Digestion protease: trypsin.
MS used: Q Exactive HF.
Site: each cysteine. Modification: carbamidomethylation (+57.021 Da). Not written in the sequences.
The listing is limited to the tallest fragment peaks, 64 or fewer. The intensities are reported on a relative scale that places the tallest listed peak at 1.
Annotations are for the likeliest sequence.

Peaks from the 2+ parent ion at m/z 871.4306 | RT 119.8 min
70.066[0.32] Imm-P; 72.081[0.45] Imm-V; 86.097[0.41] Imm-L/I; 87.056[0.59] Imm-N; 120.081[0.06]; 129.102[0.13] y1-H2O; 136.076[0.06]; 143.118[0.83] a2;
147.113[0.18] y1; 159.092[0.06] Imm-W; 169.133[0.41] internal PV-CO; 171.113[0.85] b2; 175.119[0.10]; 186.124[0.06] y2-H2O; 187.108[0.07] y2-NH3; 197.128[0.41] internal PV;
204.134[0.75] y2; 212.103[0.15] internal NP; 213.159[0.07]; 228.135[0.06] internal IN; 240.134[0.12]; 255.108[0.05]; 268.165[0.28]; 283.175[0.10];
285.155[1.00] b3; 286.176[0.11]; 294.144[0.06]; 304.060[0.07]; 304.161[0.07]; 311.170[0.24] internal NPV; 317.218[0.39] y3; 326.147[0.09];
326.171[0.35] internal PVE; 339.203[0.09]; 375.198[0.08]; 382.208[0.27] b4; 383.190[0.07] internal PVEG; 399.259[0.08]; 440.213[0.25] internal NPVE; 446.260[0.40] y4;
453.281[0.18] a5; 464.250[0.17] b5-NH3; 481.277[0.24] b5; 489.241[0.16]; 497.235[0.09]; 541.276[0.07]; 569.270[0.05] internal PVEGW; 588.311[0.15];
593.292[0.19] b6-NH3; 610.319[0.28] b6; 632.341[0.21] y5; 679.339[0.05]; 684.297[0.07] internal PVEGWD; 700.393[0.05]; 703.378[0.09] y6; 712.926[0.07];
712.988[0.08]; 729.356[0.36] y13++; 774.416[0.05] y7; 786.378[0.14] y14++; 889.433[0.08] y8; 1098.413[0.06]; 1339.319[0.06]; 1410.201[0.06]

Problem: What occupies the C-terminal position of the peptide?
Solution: Residue: lysine (K).

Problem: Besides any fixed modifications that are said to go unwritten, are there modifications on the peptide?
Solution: No, none to report.

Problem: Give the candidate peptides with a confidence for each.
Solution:
  GINPVEGWDAAWELGK - confident, 99%

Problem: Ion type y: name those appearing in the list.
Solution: y1, y2, y3, y4, y5, y6, y7, y8, y13 and y14.

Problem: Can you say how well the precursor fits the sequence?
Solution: Theoretical m/z 871.4308; mass error -0.3 ppm.

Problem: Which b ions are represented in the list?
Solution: b2, b3, b4, b5 and b6.